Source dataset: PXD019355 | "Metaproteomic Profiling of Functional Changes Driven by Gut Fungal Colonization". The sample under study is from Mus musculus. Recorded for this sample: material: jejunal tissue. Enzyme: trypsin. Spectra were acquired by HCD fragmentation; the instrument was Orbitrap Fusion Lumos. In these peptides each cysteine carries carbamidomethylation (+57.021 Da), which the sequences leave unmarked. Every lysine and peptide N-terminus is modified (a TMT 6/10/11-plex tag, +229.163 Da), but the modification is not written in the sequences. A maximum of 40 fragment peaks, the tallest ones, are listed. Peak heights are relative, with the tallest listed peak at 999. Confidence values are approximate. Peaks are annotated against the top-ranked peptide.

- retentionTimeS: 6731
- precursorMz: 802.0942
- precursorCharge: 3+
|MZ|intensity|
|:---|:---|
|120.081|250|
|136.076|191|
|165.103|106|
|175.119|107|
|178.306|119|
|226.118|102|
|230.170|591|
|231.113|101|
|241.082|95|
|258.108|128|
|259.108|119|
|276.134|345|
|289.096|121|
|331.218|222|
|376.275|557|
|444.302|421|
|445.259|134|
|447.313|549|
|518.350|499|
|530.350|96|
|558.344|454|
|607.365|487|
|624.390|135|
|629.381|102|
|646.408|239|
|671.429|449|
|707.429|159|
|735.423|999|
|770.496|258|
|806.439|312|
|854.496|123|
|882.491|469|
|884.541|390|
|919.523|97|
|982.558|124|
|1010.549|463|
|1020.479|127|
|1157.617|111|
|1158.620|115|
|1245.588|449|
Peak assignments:
ion	m/z
imm. F	120.08
imm. Y	136.08
whole tag	230.17
internal-QE	258.11
internal-QF	276.13
internal-CQ	289.10
b1	331.22
y1	376.28
b2	444.30
y2	447.31
y3	518.35
b3	607.37
y4-NH3	629.38
y4	646.41
a4	707.43
b4	735.42
y5	806.44
a5	854.50
b5	882.49
y6	919.52
a6	982.56
b6	1010.55
b7	1157.62
b7 isotope	1158.62
Best hit: TIYQFQFQEALCQAAK 99%
Theoretical neutral mass: 2403.2662 Da; Precursor mass error: -2.3 ppm; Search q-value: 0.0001; Protein: Angiotensin-converting enzyme 2 (Ace2, Q8R0I0); Location: 519-534; Protein's organism: Mus musculus; Observed mass: 2403.261 Da; Residues the ladder does not order: Q8-A10
Likely also present: TNLIVNYLPQNMTQEELR, charge 3, m/z 802.43; its peaks: y1 175.12, b2 445.26, b3 558.34, b4 671.43, b5 770.50, b6 884.54, y8 1020.48, y10 1245.59